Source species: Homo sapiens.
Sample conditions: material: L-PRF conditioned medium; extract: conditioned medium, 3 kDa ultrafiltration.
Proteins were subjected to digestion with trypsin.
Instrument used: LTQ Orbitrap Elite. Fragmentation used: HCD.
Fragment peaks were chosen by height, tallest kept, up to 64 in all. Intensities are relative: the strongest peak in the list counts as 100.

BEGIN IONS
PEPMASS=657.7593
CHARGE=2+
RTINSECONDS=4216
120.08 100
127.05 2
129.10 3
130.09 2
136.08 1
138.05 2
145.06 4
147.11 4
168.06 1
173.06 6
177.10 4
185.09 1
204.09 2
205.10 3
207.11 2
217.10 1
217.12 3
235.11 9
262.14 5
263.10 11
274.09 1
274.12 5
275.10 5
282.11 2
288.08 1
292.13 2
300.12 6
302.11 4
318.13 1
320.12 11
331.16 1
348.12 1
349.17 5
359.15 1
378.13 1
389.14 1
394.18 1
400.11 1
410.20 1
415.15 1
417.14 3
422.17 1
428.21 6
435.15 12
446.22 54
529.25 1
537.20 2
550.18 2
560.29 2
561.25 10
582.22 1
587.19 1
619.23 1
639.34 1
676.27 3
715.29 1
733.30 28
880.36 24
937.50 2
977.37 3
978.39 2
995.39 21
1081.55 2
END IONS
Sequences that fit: {"DGFDFGDDPSDK": "confident"}
Modifications: none; Formula: C56H75N13O24; Mass error: -0.6 ppm; Intensity explained: 86%; Backbone bonds with an ion: 10 of 11; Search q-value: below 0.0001; Organism: Homo sapiens; Observed mass: 1313.504 Da; Termini: one end was not made by the enzyme; Residues whose order the peaks leave open: D1-G2
Fragment assignments: 120.08 -> immonium F, 129.10 -> y1-H2O, 130.09 -> y1-NH3, 145.06 -> a2, 147.11 -> y1, 173.06 -> b2, 177.10 -> int(GF-CO), 185.09 -> int(PS), 205.10 -> int(GF), 235.11 -> int(FD-CO), 262.14 -> y2, 263.10 -> int(FD), 282.11 -> int(DPS-H2O), 288.08 -> int(GDD), 292.13 -> a3, 300.12 -> int(DPS), 302.11 -> b3-H2O, 320.12 -> b3, 331.16 -> y3-H2O, 349.17 -> y3, 415.15 -> int(DDPS), 417.14 -> b4-H2O, 428.21 -> y4-H2O, 435.15 -> b4, 446.22 -> y4, 561.25 -> y5, 582.22 -> b5, 676.27 -> y6, 715.29 -> y7-H2O, 733.30 -> y7, 880.36 -> y8, 995.39 -> y9